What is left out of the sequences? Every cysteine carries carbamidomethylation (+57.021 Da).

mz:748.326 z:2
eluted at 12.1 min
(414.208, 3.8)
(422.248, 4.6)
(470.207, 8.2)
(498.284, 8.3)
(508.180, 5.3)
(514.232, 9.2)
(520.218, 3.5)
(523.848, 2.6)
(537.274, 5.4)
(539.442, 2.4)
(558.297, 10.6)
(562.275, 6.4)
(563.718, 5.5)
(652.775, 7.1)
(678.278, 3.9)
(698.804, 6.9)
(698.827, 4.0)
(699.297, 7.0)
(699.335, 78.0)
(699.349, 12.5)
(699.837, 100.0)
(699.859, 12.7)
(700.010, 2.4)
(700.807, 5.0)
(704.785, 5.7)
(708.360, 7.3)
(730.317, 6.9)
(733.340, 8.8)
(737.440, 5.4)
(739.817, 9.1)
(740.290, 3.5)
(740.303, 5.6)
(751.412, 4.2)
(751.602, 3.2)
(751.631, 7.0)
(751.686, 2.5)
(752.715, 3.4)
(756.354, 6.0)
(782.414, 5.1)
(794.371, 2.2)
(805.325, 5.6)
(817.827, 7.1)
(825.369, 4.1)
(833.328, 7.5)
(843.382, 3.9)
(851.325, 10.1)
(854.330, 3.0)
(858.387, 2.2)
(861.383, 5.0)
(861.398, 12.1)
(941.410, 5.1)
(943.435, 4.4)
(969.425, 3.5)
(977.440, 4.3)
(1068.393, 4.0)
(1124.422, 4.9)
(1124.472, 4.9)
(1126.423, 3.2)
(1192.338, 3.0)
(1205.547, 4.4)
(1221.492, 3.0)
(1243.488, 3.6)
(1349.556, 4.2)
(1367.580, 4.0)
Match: PRVS(+79.97)DSESEGPQK
Confidence: 0.99
Molecular formula: C57H95N18O27P | Calculated monoisotopic mass: 1494.6352 Da | Explained intensity: 51% | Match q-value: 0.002 | Source protein: Protein IWS1 homolog (IWS1, Q96ST2) | Protein's organism: Homo sapiens
Matched peaks: 558.297 y5, 861.398 y8 +SES, 520.218 b4, 851.325 b7 +DSE, 1124.422 b10 +SEG, 1221.492 b11 +P, 1349.556 b12 +Q, 756.354 y7-H2O, 843.382 y8-H2O, 422.248 b4-H3PO4, 537.274 b5-H3PO4, 833.328 b7-H2O, 969.425 b9-H3PO4, 699.335 p-H3PO4^2+, 739.817 p-NH3^2+, 699.837 p-H3PO4^2+ isotope

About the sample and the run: The origin of the sample is Homo sapiens. Sample conditions: strain: HEK293T; material: cell lysate; extract: TiO2 phosphopeptide enrichment. Digestion enzyme: trypsin.